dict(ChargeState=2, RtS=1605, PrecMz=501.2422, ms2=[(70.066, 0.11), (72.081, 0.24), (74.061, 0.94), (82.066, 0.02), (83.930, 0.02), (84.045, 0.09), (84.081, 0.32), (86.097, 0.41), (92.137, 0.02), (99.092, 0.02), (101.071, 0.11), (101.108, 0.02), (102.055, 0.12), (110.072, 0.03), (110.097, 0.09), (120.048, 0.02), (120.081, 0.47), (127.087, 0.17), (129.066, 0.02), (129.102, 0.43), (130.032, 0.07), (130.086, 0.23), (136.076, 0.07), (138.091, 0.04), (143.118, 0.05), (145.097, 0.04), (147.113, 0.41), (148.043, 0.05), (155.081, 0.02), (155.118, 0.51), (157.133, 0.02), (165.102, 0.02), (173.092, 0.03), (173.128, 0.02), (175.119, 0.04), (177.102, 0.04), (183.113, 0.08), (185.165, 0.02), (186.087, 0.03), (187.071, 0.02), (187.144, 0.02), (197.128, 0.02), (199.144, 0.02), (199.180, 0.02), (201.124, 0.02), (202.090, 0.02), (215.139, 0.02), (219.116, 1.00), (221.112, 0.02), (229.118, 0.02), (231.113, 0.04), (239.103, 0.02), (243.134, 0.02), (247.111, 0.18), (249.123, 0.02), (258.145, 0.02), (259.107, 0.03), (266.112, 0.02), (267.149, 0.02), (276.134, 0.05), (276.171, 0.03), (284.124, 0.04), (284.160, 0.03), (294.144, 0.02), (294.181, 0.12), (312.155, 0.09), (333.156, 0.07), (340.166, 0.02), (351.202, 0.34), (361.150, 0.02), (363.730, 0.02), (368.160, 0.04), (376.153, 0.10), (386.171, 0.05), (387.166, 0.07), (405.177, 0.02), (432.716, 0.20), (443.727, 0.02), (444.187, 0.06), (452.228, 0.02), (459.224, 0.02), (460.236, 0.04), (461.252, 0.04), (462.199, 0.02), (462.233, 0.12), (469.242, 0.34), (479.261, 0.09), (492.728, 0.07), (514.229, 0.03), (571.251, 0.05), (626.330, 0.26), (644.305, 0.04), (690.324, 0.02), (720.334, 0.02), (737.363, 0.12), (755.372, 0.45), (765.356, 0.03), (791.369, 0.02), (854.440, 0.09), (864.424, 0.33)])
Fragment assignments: 147.113 -> y(1), 294.181 -> y(2), 351.202 -> y(3), 479.261 -> y(4), 626.330 -> y(5), 755.372 -> y(6), 854.440 -> y(7), 247.111 -> b(2), 376.153 -> b(3), 129.102 -> y(1)-H2O, 130.086 -> y(1)-NH3, 276.171 -> y(2)-H2O, 461.252 -> y(4)-H2O, 462.233 -> y(4)-NH3, 737.363 -> y(6)-H2O, 183.113 -> b(2)-CH4SO, 312.155 -> b(3)-CH4SO, 459.224 -> b(4)-CH4SO, 644.305 -> b(6)-CH4SO, 791.369 -> b(7)-CH4SO, 120.048 -> a(1), 219.116 -> a(2), 469.242 -> p-CH4SO(2+), 492.728 -> p-NH3(2+), 186.087 -> int(QG), 201.124 -> int(VE-CO), 229.118 -> int(VE), 276.134 -> int(FQ), 333.156 -> int(FQG), 387.166 -> int(EFQ-H2O), 405.177 -> int(EFQ), 462.199 -> int(EFQG), 72.081 -> imm. V, 84.045 -> imm. E-H2O, 84.081 -> imm. K-NH3, 101.071 -> imm. Q, 101.108 -> imm. K, 102.055 -> imm. E, 120.081 -> imm. F
Top hit: M[+15.9949]VEFQGFK 99%
Elemental formula: C46H68N10O13S
Calculated mass: 1000.4688 Da
Precursor error: +1.0 ppm
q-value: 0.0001
Protein's organism: Methanothermobacter thermautotrophicus
Observed mass: 1000.470 Da
Residues the ladder does not order: none

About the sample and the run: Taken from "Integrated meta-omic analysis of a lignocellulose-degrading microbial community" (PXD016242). Recorded for this sample: organism: SEM1b microbial consortium (Ruminiclostridium thermocellum, Coprothermobacter proteolyticus, Methanothermobacter thermautotrophicus and others); material: cells from culture; medium: spruce cellulose medium; time: 23 h. Protease for the digest: trypsin. MS instrument: Q Exactive | fragmentation: HCD.